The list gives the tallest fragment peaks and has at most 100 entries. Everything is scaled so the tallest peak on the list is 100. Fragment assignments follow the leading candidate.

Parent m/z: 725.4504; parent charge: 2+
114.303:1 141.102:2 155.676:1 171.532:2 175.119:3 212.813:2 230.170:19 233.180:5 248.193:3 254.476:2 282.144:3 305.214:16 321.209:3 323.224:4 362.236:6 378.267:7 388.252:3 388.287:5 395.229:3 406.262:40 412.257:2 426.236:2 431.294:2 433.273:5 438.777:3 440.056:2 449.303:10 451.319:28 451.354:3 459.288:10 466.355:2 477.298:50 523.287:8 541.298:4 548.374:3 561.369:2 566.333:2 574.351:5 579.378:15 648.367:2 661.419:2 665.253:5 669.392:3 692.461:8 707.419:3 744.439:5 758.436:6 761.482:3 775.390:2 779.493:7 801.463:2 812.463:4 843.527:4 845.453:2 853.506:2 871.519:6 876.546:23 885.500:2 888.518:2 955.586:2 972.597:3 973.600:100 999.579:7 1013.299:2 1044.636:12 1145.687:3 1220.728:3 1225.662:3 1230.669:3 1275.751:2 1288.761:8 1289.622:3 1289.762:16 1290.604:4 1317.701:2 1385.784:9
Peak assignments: y1 = 451.32, y2 = 579.38, y3 = 692.46, y4 = 779.49, y5 = 876.55, y5²⁺ = 438.78, y6 = 973.60, y7 = 1044.64, b1 = 406.26, b2 = 477.30, b3 = 574.35, b5 = 758.44, b6 = 871.52, b7 = 999.58, y2-H2O = 561.37, y4-H2O = 761.48, y6-H2O = 955.59, b2-H2O = 459.29, b6-H2O = 853.51, a1 = 378.27, a2 = 449.30, a6 = 843.53, internal PPS = 282.14, internal PPSL = 395.23, internal PSLQ = 426.24, internal PPSLQ = 523.29, tag ion = 305.21
Top candidate: [TMTpro]-TAPPSLQK[TMTpro]
P(correct): 0.99
Molecular formula: C53[13C]14H114N12[15N]4O18; Share of listed intensity explained: 68%; Bonds covered: 7 of 7; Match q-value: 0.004; Protein: Nascent polypeptide-associated complex subunit alpha, muscle-specific form (Naca, P70670); Organism: Mus musculus; Peptide ends: one end was not made by the enzyme; Stretches of unproven order: none

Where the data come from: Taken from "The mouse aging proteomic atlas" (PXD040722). In terms of species, the sample is from Mus musculus. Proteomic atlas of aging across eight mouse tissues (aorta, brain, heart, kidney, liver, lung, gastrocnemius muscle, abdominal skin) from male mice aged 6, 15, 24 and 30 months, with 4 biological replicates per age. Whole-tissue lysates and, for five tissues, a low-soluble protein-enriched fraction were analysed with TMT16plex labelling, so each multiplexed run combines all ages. Proteolysis: trypsin. MS instrument: Orbitrap Fusion Lumos.